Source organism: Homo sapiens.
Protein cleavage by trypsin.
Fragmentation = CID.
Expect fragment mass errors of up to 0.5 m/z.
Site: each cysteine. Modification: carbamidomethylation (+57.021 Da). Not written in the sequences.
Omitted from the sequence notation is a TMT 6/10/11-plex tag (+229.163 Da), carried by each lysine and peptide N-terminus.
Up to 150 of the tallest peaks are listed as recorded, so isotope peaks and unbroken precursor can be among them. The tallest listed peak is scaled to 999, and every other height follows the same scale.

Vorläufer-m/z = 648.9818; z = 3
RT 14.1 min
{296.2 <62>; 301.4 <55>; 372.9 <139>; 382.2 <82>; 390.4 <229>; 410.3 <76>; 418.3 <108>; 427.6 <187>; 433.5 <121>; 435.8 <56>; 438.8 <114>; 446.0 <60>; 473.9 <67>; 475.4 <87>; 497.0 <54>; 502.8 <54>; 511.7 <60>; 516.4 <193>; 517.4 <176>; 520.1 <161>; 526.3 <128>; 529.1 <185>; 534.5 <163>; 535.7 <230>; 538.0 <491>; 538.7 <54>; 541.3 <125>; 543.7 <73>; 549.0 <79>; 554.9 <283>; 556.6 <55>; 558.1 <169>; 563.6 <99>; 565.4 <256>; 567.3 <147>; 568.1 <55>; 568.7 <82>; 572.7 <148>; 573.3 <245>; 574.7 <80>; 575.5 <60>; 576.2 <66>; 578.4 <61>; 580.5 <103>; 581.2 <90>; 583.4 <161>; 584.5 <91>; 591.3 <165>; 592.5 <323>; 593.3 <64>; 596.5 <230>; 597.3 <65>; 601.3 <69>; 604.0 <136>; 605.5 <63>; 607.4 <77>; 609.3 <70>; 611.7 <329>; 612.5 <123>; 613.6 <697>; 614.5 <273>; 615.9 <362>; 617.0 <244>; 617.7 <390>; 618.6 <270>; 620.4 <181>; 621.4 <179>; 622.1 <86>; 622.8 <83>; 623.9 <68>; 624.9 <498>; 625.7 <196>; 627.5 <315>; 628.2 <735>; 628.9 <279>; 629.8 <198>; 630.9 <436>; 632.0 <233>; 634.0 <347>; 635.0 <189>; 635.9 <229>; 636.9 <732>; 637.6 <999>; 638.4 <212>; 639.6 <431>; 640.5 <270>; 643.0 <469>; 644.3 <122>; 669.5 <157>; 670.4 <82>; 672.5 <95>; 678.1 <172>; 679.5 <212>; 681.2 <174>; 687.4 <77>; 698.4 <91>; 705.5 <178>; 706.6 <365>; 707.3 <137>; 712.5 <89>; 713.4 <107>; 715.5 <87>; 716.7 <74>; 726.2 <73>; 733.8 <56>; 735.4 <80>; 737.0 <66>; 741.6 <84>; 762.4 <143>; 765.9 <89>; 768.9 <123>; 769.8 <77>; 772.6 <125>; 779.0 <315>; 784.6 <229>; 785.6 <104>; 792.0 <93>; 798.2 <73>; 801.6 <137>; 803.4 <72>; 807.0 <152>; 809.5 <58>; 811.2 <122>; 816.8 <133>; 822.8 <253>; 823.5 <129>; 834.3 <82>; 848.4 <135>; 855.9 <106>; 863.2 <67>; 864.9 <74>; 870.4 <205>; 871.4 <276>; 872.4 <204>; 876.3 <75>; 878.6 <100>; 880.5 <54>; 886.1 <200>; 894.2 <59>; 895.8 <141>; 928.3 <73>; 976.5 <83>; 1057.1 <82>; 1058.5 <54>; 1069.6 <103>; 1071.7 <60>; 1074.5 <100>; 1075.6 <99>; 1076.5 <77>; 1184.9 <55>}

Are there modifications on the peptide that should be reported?
Nope.

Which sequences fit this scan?
1) QSAGPNSPTGGGGGGGSGGTR (prob. 98%)

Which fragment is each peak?
y14++ at 538.0 | precursor-H2O+++ at 643.0 | b15++ at 706.6 | b12-H2O++ at 611.7 | b11++ at 592.5 | b7 at 871.4 | b4 or y7-H2O at 573.3 | y4 at 390.4 | b20++ at 886.1 | b3 at 516.4 | y9 at 705.5 | y7 at 591.3 | b18++ at 807.0 | y10 at 762.4 | y12++ at 438.8 | b9 at 1069.6 | y14 at 1074.5 | y18++ at 715.5 | y11++ at 410.3 | y12 at 876.3